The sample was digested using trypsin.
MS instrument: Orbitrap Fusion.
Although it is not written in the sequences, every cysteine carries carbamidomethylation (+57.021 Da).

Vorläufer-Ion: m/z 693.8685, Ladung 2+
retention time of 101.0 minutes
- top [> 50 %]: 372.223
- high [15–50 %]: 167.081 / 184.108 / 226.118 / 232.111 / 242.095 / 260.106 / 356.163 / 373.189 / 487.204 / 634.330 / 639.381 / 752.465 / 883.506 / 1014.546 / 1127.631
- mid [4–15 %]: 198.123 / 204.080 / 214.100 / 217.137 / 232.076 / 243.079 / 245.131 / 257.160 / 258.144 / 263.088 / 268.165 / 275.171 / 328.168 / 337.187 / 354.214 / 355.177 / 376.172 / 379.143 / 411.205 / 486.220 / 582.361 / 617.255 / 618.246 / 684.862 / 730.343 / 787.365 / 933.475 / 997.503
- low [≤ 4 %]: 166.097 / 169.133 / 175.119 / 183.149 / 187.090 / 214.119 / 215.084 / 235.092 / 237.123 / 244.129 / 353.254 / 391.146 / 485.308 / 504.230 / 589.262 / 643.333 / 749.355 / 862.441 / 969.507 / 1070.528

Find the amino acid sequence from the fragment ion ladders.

Precursor at m/z 693.8685 and 2+, hence neutral mass 1385.722 Da.

y ladder (C-terminus first), start = water + proton (19.018):
y2 275.171: +256.153 = a gap that could be K + Q
y3 372.223: +97.052 = P
y4 485.308: +113.085 = L/I
y5 582.361: +97.053 = P
y6 639.381: +57.020 = G
y7 752.465: +113.084 = L/I
y8 883.506: +131.041 = M
y9 1014.546: +131.040 = M
y10 1127.631: +113.085 = L/I
From the final y ion to the whole peptide (MH+): 259.10 = a gap that could be C(+57.02) + V, or M + Q

We read the b series from the N-terminus, starting from a proton (1.007):
b2 260.106: +259.099 = a gap that could be C(+57.02) + V, or M + Q
b3 373.189: +113.083 = L/I
b4 504.230: +131.041 = M

Sequence with mass gaps: {259.099}LMMLGPLP{256.153}. L = Leu or Ile.

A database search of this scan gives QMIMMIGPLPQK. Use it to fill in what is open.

Gap 259.099 -> QM (259.099)
Gap 256.153 -> QK (256.154)
Whole peptide: calculated 1385.723 Da, measured 1385.722.

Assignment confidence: very high
Annotated peaks: 198.123 internal PQ-CO, 217.137 internal MI-CO, 226.118 internal PQ, 232.111 a2, 235.092 internal MM-CO, 242.095 b2-H2O, 243.079 b2-NH3, 245.131 internal MI, 257.160 y2-H2O, 258.144 y2-NH3, 260.106 b2, 263.088 internal MM, 268.165 internal IGP, 275.171 y2, 354.214 y3-H2O, 355.177 b3-H2O, 356.163 b3-NH3, 372.223 y3, 373.189 b3, 376.172 internal MIM, 485.308 y4, 486.220 b4-H2O, 487.204 b4-NH3, 504.230 b4, 582.361 y5, 617.255 b5-H2O, 618.246 b5-NH3, 639.381 y6, 684.862 prec-H2O^2, 730.343 b6-H2O, 752.465 y7, 787.365 b7-H2O, 883.506 y8, 997.503 b9-H2O, 1014.546 y9, 1127.631 y10
Likely also present: GGVCAFVDAEHALDPQYAR (3+), giving 175.119 y1, 214.119 b3, 634.330 y5, 749.355 y6, 862.441 y7, 933.475 y8